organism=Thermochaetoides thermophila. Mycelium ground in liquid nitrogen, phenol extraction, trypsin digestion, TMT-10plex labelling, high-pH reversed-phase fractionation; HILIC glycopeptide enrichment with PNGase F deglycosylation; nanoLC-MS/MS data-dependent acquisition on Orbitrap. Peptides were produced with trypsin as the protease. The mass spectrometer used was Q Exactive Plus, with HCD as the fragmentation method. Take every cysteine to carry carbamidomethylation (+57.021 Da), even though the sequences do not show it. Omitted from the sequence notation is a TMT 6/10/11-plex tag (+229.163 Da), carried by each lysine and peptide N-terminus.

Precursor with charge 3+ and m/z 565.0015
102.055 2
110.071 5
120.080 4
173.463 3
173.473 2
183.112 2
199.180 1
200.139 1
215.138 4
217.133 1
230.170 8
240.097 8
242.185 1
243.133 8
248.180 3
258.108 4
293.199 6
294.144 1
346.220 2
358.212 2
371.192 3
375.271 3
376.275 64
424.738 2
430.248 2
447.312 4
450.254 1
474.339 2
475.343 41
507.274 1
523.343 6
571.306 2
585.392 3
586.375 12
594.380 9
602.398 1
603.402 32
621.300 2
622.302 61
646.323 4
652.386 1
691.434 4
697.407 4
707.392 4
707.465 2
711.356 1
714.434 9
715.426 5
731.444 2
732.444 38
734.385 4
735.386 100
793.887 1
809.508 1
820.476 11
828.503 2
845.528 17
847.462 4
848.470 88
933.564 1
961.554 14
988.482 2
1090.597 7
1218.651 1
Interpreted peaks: 376.275: y1; 475.343: y2; 603.402: y3; 732.444: y4; 845.528: y5; 450.254: b2; 507.274: b3; 622.302: b4; 735.386: b5; 848.470: b6; 961.554: b7; 1090.597: b8; 1218.651: b9; 585.392: y3-H2O; 586.375: y3-NH3; 714.434: y4-H2O; 358.212: y4-NH3++; 828.503: y5-NH3; 707.392: a5; 820.476: a6; 933.564: a7; 215.138: int. IE-CO; 240.097: int. EQ-H2O; 243.133: int. IE; 258.108: int. EQ; 371.192: int. IEQ; 102.055: imm E; 230.170: cleaved tag
Candidates:
1. GYGDLIIEQVK | 99%
Formula: C72[13C]8H131N15[15N]2O22; Calculated mass: 1691.9864 Da; Cleavages seen: 9 of 10; Organism: Chaetomium thermophilum; Residues the ladder does not order: G1-Y2